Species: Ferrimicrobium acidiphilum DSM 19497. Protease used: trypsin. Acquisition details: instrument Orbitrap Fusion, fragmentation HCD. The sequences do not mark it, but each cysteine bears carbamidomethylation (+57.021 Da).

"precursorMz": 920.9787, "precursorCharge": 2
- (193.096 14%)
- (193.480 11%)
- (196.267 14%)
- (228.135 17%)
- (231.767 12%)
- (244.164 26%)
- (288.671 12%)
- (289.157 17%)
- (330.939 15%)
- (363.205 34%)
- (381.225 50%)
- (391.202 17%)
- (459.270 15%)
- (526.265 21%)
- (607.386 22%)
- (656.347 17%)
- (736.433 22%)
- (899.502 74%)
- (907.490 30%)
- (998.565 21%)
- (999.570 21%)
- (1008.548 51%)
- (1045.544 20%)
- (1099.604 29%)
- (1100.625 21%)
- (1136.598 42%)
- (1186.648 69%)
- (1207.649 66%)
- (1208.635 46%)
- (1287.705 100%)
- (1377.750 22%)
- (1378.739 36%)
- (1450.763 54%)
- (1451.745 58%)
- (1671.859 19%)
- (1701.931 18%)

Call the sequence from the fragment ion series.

Precursor: m/z 920.9787; charge: 2+; neutral mass: 1839.943 Da.

y series from the C-terminal end, starting value H2O + H+ (19.018):
y2 244.164: +225.146 = a gap, perhaps K + P
y3 381.225: +137.061 = H
y5 607.386: +226.161 = tentatively L/I + L/I
y6 736.433: +129.047 = E
y7 899.502: +163.069 = Y
y8 998.565: +99.063 = V
y9 1099.604: +101.039 = T
y10 1186.648: +87.044 = S
y11 1287.705: +101.057 = T
y12 1450.763: +163.058 = Y
The last y ion falls 390.19 short of MH+, which corresponds to residues not identified by this step

Beginning at a proton (1.007), read the b ions from the N-terminus:
b ion 228.135: +227.128 = a gap, perhaps A + R, or L/I + N, or Q + V
b ion 391.202: +163.067 = Y

The steps fix <gap 227.128>YYTSTVYE<gap 226.161>H<gap 225.146>, where a mass stands for residues that they leave open.

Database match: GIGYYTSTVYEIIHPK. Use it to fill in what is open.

GIG accounts for the 227.128 gap (calc. 227.127).
II accounts for the 226.161 gap (calc. 226.168).
PK accounts for the 225.146 gap (calc. 225.148).
Total: 1839.941 Da calculated, 1839.943 Da from the precursor.

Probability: 0.99
Matched peaks:
228.135 → b3
244.164 → y2
363.205 → a4
381.225 → y3
391.202 → b4
607.386 → y5
736.433 → y6
899.502 → y7
998.565 → y8
999.570 → y8 iso1
1099.604 → y9
1186.648 → y10
1287.705 → y11
1450.763 → y12
Likely interfering peptide: FTSQGLAQTTFSIAVNR [z=2] - y4 459.270, y9 1008.548, y11 1207.649, y13 1377.750